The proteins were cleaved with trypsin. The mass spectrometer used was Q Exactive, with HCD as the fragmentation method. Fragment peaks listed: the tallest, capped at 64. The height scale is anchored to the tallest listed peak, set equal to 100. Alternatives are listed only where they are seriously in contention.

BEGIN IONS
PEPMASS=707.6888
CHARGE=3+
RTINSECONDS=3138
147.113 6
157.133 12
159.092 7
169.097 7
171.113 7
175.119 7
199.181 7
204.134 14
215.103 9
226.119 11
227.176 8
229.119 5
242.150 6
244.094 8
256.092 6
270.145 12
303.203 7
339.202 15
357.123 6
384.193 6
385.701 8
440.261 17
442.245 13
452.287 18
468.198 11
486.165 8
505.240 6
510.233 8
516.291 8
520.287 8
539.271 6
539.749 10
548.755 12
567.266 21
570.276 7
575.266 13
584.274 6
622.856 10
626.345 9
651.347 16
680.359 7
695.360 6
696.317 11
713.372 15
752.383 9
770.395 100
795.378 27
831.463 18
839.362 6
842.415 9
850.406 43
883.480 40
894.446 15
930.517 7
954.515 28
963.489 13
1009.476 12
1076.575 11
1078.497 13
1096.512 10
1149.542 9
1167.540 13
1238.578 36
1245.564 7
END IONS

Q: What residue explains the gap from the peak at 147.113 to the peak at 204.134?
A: The spacing of 57.021 matches glycine (G), whose residue mass is 57.021.

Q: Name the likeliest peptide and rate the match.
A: GISDHWVVDSAAIGSWHVGK (confident, 99%)

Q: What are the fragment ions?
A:
y1	147.11
y2	204.13
y3	303.20
y4	440.26
y5	626.35
y6	713.37
y7	770.40
y7++	385.70
y8	883.48
y8++	442.25
y9	954.52
b2	171.11
b5	510.23
b7	795.38
b8	894.45
b9	1009.48
b9++	505.24
b10	1096.51
b10++	548.76
b11	1167.54
b11++	584.27
b12	1238.58
y6-H2O	695.36
y7-H2O	752.38
b10-H2O	1078.50
b10-H2O++	539.75
b11-H2O	1149.54
b11-H2O++	575.27
internal VD	215.10
internal AIG	242.15
internal GSWH	468.20
W immonium	159.09

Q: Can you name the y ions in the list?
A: y1, y2, y3, y4, y5, y6, y7, y8 and y9.

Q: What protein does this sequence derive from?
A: Low molecular weight phosphotyrosine protein phosphatase (PSYICH_LOCUS10120, A0A9P0D163), residues 31 to 50.

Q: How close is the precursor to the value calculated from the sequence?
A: Error +0.3 ppm vs. calculated m/z 707.6886.

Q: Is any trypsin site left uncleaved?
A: The peptide contains none.